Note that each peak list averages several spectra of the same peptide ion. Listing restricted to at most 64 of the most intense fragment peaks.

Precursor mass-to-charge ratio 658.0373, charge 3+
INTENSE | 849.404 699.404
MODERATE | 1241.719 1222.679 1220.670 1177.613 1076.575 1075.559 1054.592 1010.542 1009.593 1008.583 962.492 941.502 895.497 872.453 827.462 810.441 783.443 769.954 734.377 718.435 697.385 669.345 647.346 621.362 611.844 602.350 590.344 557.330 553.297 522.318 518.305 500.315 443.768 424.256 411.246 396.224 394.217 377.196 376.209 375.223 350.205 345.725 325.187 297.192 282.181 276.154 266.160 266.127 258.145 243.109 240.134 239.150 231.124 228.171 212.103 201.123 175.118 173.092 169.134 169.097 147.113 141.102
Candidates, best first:
1) KHQK(diox)PVPALNQPGGIVEK [0.99]
Modifications: dioxidation on K4; Molecular formula: C87H146N26O26; Monoisotopic mass: 1971.0902 Da; Explained intensity: 40%; Bonds covered: 11 of 17; Protein match: Large ribosomal subunit protein uL24 (rplX, P60624); Protein positions: 44-61; Organism: Escherichia coli
Marked peaks: 147.11 (y1) | 212.10 (internal-PGG) | 258.15 (y2-H2O) | 266.16 (b2) | 276.15 (y2) | 282.18 (internal-PAL) | 325.19 (internal-PGGI) | 350.21 (y7^2+) | 375.22 (y3) | 376.21 (b3-H2O) | 377.20 (b3-NH3) | 394.22 (b3) | 396.22 (internal-PALN) | 424.26 (internal-PGGIV) | 553.30 (internal-PGGIVE) | 602.35 (y6) | 611.84 (y12^2+) | 699.40 (y7) | 810.44 (y8-NH3) | 827.46 (y8) | 941.50 (y9) | 1054.59 (y10) | 1222.68 (y12)

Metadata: The sample originates from Escherichia coli. Frag. method: HCD.